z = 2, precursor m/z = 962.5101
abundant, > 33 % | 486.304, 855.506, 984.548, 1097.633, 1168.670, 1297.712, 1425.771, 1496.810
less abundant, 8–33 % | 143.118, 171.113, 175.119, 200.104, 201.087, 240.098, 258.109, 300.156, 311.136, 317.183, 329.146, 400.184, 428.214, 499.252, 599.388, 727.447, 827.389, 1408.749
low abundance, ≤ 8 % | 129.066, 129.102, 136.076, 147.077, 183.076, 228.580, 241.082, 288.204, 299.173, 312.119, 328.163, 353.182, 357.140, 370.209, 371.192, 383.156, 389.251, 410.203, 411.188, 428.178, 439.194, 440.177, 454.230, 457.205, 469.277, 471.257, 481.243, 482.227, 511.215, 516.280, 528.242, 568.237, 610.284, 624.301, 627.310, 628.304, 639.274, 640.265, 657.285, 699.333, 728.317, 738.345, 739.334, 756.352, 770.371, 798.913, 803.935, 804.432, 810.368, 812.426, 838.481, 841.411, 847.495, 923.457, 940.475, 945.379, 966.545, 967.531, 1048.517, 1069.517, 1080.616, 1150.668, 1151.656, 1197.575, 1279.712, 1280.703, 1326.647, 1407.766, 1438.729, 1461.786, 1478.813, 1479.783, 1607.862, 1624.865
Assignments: 175.119 = y(1) +R, 288.204 = y(2) +L, 389.251 = y(3) +T, 486.304 = y(4) +P, 599.388 = y(5) +L, 727.447 = y(6) +Q, 855.506 = y(7) +Q, 984.548 = y(8) +E, 1097.633 = y(9) +L, 1168.670 = y(10) +A, 1297.712 = y(11) +E, 1425.771 = y(12) +Q, 1496.810 = y(13) +A, 1624.865 = y(14) +Q, 171.113 = b(2) +VA, 300.156 = b(3) +E, 428.214 = b(4) +Q, 499.252 = b(5) +A, 627.310 = b(6) +Q, 756.352 = b(7) +E, 827.389 = b(8) +A, 940.475 = b(9) +L, 1069.517 = b(10) +E, 1197.575 = b(11) +Q, 1438.729 = b(13) +QL, 469.277 = y(4)-17, 838.481 = y(7)-17, 966.545 = y(8)-18, 967.531 = y(8)-17, 1080.616 = y(9)-17, 1150.668 = y(10)-18, 1279.712 = y(11)-18, 1407.766 = y(12)-18, 1408.749 = y(12)-17, 1479.783 = y(13)-17, 803.935 = y(14)-18^2+, 410.203 = b(4)-18, 411.188 = b(4)-17, 481.243 = b(5)-18, 482.227 = b(5)-17, 610.284 = b(6)-17, 738.345 = b(7)-18, 810.368 = b(8)-17, 143.118 = a(2), 471.257 = a(5), 183.076 = internal AE-18, 200.104 = internal QA, 201.087 = internal AE, 240.098 = internal EQ-18, 258.109 = internal EQ, 311.136 = internal AEQ-18, 328.163 = internal QAQ, 329.146 = internal AEQ, 353.182 = internal LEQ-18, 370.209 = internal QQL, 371.192 = internal LEQ, 400.184 = internal AEQA, 457.205 = internal EQAQ, 804.432 = y(14)-18^2+ isotope
Suggested sequence: VAEQAQEALEQQLPTLR
Assignment confidence: confident, 99%
Modified residues: none
Elemental formula: C82H138N24O29
Theoretical neutral mass: 1923.0062 Da
Precursor error: -0.3 ppm
Intensity explained: 85%
Backbone bonds with an ion: 15 of 16
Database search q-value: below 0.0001
Protein's organism: Homo sapiens

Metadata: The sample was sourced from Homo sapiens. Sample conditions: material: stress granule immunoprecipitate; genotype: FUS wild type; treatment: anti-GFP pull-down (GFP-G3BP1); stress: sodium arsenite 0.5 mM. Proteolysis was carried out with trypsin. Recorded with HCD fragmentation (instrument: Orbitrap Exploris 480).